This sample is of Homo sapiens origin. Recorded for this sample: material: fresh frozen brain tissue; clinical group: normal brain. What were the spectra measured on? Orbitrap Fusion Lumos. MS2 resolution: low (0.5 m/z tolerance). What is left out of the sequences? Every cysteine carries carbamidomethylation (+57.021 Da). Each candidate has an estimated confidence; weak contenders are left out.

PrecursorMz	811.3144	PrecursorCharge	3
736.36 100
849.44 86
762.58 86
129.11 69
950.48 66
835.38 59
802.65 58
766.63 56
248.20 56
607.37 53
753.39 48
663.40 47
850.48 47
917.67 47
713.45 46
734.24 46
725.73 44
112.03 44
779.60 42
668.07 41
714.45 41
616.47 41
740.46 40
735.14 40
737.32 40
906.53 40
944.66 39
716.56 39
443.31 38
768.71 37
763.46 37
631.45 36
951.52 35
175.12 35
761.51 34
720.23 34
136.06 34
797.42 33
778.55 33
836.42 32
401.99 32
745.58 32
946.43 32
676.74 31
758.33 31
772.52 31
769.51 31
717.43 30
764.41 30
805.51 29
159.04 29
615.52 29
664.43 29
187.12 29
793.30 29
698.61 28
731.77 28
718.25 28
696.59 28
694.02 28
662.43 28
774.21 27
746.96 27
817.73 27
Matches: none found
Observed mass: 2430.921 Da